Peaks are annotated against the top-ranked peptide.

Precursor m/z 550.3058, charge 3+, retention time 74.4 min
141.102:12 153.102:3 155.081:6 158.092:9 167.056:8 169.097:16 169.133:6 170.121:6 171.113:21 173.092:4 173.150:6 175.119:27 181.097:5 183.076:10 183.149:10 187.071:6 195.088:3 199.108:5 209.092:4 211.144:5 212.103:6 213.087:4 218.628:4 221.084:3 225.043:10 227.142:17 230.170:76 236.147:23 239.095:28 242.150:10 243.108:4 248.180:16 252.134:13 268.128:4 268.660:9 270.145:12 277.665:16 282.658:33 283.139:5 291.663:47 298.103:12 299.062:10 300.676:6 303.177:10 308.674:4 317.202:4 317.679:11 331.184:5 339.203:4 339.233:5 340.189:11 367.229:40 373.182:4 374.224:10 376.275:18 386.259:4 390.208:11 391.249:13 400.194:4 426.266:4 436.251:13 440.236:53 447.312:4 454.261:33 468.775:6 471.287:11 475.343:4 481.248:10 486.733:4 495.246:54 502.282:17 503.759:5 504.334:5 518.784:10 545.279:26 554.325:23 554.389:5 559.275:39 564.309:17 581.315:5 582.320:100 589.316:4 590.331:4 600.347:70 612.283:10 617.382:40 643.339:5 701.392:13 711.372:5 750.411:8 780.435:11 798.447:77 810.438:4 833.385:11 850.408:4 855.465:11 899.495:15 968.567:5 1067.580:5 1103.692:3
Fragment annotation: 175.119 y1 +R; 390.208 y3 +QS; 600.347 y5 +PL; 300.676 y5(2+); 701.392 y6 +T; 798.447 y7 +P; 899.495 y8 +T; 1067.580 y10 +PA; 367.229 b1 +(tmt)-H; 454.261 b2 +S; 582.320 b3 +Q; 291.663 b3(2+); 340.189 b4(2+) +P; 750.411 b5 +A; 158.092 y1-NH3; 373.182 y3-NH3; 780.435 y7-H2O; 589.316 y11-H2O(2+); 436.251 b2-H2O; 218.628 b2-H2O(2+); 564.309 b3-H2O; 282.658 b3-H2O(2+); 331.184 b4-H2O(2+); 339.233 a1; 426.266 a2; 554.325 a3; 141.102 PA-CO internal; 155.081 AT-H2O internal; 169.097 PA internal; 171.113 TP-CO internal; 173.092 AT internal; 181.097 TP-H2O internal; 183.149 PL-CO internal; 199.108 TP internal; 211.144 PL internal; 242.150 LQ internal; 252.134 PAT-H2O internal; 270.145 PAT internal; 339.203 PLQ internal; 230.170 cleaved tag
Putative peptide: (tmt)-HSQPATPTPLQSR
Conf.: 0.99
Could also be: nothing close
Chemical formula: C68[13C]4H118N21[15N]O22 | Calculated monoisotopic mass: 1647.8896 Da | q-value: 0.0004 | Source protein: PDZ and LIM domain protein 7 (PDLIM7, Q9NR12) | Location: 246-258 | Stretches of unproven order: P9-L10, Q11-S12

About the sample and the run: The sample was sourced from Homo sapiens. The proteins were cleaved with trypsin. Setup: Q Exactive, HCD.